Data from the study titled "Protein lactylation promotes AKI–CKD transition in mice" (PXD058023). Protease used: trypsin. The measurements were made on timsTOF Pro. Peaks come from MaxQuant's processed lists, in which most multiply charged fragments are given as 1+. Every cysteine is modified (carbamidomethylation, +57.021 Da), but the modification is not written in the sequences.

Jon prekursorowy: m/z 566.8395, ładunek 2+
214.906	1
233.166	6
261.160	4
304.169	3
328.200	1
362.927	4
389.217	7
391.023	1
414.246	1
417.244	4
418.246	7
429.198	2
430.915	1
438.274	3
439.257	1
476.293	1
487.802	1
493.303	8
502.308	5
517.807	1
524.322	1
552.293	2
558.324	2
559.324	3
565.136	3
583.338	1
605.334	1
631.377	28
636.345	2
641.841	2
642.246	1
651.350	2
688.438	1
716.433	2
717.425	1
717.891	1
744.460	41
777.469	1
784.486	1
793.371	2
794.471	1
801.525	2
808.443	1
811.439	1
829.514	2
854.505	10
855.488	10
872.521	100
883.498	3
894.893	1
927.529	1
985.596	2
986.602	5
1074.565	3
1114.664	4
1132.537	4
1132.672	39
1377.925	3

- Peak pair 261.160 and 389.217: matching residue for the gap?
  Gap 128.057: glutamine (Q), residue mass 128.059.

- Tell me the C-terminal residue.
  It is arginine (R).

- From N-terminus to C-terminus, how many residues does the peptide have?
  Peptide length = 8 residues.

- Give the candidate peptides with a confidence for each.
  FIQLK[hydroxyisobutyryl]LER - fairly high

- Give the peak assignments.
  417.244 y3
631.377 y4
744.460 y5
872.521 y6
985.596 y7
493.303 y7^2
261.160 b2
389.217 b3
502.308 b4
716.433 b5
829.514 b6
854.505 y6-H2O
855.488 y6-NH3
233.166 a2
688.438 a5
801.525 a6
558.324 precursor-NH3^2
1132.672 precursor